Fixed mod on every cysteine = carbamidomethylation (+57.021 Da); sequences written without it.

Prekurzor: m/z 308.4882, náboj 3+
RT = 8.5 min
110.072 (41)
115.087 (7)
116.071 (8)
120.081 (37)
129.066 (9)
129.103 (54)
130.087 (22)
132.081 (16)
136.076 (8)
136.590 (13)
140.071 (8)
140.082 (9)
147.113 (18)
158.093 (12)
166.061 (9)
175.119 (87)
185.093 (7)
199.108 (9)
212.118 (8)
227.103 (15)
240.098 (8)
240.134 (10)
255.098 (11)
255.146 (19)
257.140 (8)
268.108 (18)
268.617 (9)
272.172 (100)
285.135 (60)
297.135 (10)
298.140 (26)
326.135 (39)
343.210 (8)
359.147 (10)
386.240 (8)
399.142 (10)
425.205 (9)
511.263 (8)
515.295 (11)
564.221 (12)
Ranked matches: {"KFCDTPR": "60%"}
Precursor neutral mass: 922.443 Da
What each peak is: 120.081 = imm. F, 136.590 = y2++, 158.093 = y1-NH3, 175.119 = y1, 255.146 = y2-NH3, 272.172 = y2

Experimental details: Species: Mus musculus. The sample: strain: C57BL/6J; material: isolated lung alveolar type 2 cells; genotype: Sftpc I73T knock-in (I73T/CreERT). The digesting enzyme was trypsin. Note that the data were acquired on Q Exactive HF with HCD fragmentation.